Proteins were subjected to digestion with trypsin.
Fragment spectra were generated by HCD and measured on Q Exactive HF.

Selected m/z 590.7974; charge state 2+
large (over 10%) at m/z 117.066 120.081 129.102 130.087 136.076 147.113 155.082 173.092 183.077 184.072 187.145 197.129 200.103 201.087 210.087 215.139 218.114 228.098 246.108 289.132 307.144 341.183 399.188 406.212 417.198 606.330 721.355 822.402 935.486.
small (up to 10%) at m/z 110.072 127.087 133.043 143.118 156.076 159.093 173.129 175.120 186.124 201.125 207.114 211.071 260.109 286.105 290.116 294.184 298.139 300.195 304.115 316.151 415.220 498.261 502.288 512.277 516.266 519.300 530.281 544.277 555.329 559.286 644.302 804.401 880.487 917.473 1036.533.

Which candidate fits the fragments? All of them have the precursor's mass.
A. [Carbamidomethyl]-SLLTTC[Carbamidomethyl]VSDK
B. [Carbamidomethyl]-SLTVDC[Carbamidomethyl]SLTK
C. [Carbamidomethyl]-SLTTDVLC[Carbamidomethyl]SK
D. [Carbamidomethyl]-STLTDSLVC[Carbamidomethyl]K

Answer D: [Carbamidomethyl]-STLTDSLVC[Carbamidomethyl]K. Ion matches (b and y): 2 for A, 3 for B, 5 for C and 10 for D.

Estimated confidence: 85%
Explained peaks: 147.113 y(1), 307.144 y(2), 406.212 y(3), 519.300 y(4), 606.330 y(5), 721.355 y(6), 822.402 y(7), 935.486 y(8), 1036.533 y(9), 246.108 b(2), 129.102 y(1)-H2O, 130.087 y(1)-NH3, 289.132 y(2)-H2O, 290.116 y(2)-NH3, 917.473 y(8)-H2O, 228.098 b(2)-H2O, 341.183 b(3)-H2O, 117.066 a(1), 218.114 a(2), 173.129 int SL-CO, 187.145 int TL-CO, 197.129 int TL-H2O, 201.125 int SL, 215.139 int TL, 260.109 int VC[Carbamidomethyl], 286.105 int TDS-H2O, 298.139 int DSL-H2O, 304.115 int TDS, 316.151 int DSL, 415.220 int DSLV, 417.198 int LTDS, 133.043 immonium C(cam)